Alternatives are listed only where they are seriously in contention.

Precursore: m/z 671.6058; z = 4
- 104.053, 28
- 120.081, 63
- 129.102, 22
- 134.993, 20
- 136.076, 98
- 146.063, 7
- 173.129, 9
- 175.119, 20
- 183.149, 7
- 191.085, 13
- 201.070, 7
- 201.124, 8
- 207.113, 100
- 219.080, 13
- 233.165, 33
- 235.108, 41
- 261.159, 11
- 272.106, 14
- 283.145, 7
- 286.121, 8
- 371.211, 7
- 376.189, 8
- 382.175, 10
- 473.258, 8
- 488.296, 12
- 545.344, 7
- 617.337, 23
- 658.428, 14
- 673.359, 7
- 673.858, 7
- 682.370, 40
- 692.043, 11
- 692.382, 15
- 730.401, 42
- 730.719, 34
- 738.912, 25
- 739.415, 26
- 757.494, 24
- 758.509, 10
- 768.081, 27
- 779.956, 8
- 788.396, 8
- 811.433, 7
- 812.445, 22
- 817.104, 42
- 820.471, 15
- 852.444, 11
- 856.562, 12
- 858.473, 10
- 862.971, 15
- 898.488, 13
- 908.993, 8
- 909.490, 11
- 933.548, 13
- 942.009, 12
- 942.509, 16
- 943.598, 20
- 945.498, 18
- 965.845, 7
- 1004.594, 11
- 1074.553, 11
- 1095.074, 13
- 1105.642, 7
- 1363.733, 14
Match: AYFLDGSLLKETGTLESQLEANKR
Assignment confidence: secure
Alternatives: n/a
Modified residues: none; Formula: C118H191N31O40; Bonds covered: 14 of 23; Neutral mass: 2682.394 Da; Residues the ladder does not order: A1-Y2, G6-L8, E11-T12, G13-L15, Q18-L19, A21-K23
Annotated peaks: 175.12 is y1 +R; 488.30 is y4 +ANK; 617.34 is y5 +E; 858.47 is y7 +QL; 473.26 is y8^2 +S; 1074.55 is y9 +E; 673.36 is y12^2 +GTL; 788.40 is y14^2 +ET; 852.44 is y15^2 +K; 908.99 is y16^2 +L; 692.04 is y19^3 +GSL; 1095.07 is y20^2 +D; 768.08 is y21^3 +L; 817.10 is y22^3 +F; 235.11 is b2 +AY; 382.18 is b3 +F; 207.11 is a2; 173.13 is int(SL-28); 201.12 is int(SL); 233.17 is int(FL-28); 261.16 is int(FL); 376.19 is int(FLD); 120.08 is F immonium; 136.08 is Y immonium; 673.86 is y12^2 isotope; 692.38 is y19^3 isotope; 909.49 is y16^2 isotope
Probably mixed in: MSATFIGNSTAIQELFKR, 3+, precursor 672.02. Ions: 219.08 is b2; 820.47 is y6; 933.55 is y7; 1004.59 is y8; 1105.64 is y9; 1363.73 is y12

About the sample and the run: The sample material stems from Homo sapiens. Conditions of this sample: run type: fraction series; material: ureter tissue; clinical group: healthy; extract: whole tissue protein extract, OFFGel isoelectric focusing prefractionation, tryptic digest; method: Q Exactive, 120 min reversed-phase gradient, DDA; fraction: OFFGel fraction 3. Peptides were generated by digestion with trypsin. Fragmentation technique: HCD.